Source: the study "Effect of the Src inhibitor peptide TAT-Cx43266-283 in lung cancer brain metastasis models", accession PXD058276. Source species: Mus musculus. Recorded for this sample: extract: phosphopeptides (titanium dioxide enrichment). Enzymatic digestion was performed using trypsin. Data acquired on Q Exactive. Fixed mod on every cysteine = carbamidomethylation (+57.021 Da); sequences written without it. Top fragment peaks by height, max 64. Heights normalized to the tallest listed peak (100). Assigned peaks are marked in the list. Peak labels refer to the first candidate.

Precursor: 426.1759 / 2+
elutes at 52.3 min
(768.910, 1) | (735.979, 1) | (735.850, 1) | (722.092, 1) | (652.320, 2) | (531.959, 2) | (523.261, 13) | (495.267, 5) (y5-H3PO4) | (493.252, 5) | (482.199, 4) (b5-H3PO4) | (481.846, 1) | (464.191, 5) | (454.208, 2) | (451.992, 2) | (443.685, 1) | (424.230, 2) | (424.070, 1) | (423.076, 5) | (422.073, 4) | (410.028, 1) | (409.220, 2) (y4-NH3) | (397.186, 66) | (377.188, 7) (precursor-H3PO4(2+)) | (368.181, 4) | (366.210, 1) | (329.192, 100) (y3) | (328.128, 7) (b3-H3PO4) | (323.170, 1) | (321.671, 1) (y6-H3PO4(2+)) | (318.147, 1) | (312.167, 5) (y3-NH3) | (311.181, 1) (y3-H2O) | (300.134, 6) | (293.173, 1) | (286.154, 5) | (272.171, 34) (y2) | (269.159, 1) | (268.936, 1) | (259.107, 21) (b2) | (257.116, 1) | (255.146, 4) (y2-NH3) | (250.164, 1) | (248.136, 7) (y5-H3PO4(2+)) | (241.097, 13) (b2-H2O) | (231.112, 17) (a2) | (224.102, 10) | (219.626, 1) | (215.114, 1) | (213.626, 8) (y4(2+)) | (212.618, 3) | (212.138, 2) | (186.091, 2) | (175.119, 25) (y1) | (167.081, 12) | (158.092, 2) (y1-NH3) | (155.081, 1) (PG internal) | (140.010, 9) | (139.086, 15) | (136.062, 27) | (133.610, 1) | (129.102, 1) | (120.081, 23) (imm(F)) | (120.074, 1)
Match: [Gln->pyro-Glu]-QFS[Phospho]PGPR
Confidence: high
Modifications: cyclisation to pyroglutamate on the N-terminus and phosphorylation on S3 | Error: -0.3 ppm | Protein: Neurobeachin (Nbea, Q9EPN1) | Residues: 1309-1315 | Order taken from the database: Q1-F2